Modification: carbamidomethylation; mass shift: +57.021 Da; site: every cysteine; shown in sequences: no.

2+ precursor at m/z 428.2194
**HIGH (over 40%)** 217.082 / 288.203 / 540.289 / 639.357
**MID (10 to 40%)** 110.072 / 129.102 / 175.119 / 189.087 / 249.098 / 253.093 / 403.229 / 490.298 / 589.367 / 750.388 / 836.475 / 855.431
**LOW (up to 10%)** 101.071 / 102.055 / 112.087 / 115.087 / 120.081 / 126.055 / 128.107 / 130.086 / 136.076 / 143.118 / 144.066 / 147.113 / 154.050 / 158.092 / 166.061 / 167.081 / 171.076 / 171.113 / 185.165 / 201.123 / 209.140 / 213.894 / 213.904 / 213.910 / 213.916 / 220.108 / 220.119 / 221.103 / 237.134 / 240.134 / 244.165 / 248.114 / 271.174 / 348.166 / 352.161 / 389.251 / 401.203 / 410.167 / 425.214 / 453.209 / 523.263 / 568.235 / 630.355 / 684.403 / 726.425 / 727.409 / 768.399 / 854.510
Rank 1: SEVHDLR 0.99
Calculated mass: 854.4246 Da
Share of listed intensity explained: 73%
Cleavages seen: 6 of 6
From protein: Kinesin-like protein KIF15 (KIF15, Q9NS87)
Fragment matches: 102.06 Imm-E | 110.07 Imm-H | 112.09 Imm-R-17 | 158.09 y1-17 | 175.12 y1 | 189.09 a2 | 209.14 internal VH-28 | 217.08 b2 | 237.13 internal VH | 253.09 internal HD | 271.17 y2-17 | 288.20 y2 | 352.16 internal VHD | 403.23 y3 | 425.21 a4 | 453.21 b4 | 523.26 y4-17 | 540.29 y4 | 568.24 b5 | 639.36 y5 | 750.39 y6-18 | 768.40 y6 | 855.43 prec

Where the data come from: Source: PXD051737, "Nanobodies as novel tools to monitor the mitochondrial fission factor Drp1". Sample species: Homo sapiens. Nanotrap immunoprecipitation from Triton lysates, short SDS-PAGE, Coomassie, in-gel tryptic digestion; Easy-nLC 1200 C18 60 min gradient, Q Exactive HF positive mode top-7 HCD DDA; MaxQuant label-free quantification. Conditions of this sample: strain: U2OS; material: cell lysate pull-down (bound fraction); extract: nanotrap immunoprecipitation. Protein cleavage by trypsin. The data come from Q Exactive HF. These are deconvoluted peaks, so an ion of higher charge, the precursor included, can appear at its 1+ m/z.